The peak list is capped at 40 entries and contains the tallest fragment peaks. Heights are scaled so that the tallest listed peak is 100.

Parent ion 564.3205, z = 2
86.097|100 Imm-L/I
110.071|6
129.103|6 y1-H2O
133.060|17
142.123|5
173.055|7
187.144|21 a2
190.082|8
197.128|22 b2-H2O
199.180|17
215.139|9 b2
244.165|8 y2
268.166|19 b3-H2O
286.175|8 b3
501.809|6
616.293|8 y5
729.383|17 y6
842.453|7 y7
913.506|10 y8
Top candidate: ITAIIEDQPK
How sure: firm, 99%
Also possible: nothing close
Modifications: none | Formula: C50H86N12O17 | Monoisotopic mass: 1126.6234 Da | Precursor error: +2.7 ppm | Explained intensity: 78% | Bond coverage: 5 of 9 | Observed mass: 1126.626 Da | Cleavage: one end was not made by the enzyme

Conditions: The specimen is from Xenopus laevis. For digestion, trypsin was used. Measurements were performed with Q Exactive Plus as the instrument.